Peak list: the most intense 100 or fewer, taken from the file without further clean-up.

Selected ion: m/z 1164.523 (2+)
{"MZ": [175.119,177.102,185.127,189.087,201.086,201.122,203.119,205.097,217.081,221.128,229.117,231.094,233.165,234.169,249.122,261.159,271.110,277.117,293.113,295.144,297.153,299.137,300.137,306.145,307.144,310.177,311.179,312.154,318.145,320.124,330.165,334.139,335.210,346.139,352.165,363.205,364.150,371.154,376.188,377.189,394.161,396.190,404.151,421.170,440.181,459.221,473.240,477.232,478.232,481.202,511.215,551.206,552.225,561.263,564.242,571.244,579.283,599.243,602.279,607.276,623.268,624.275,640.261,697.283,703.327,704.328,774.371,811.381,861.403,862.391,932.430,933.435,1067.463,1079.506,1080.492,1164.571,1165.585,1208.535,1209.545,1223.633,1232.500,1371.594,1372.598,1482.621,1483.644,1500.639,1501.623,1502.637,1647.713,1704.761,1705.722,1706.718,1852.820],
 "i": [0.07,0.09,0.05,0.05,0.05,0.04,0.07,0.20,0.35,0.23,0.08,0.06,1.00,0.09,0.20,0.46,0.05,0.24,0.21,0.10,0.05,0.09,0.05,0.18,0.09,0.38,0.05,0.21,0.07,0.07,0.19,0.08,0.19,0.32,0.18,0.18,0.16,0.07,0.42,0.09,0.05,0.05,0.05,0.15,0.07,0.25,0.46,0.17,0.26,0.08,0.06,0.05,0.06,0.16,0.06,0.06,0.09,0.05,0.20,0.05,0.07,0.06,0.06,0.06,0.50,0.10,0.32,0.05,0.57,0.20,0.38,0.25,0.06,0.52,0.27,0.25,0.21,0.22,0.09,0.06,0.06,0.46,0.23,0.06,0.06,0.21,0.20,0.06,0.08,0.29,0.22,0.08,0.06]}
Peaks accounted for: no assignments
Peptide: none found

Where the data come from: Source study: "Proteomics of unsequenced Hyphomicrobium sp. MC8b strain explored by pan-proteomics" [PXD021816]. Sample from Hyphomicrobium sp. MC8b. Sample details: strain: MC8b; material: cells; medium: mineral minimal medium; time: exponential phase; genome: PRJEB40967. Proteins were digested with trypsin. MS used: Q Exactive HF.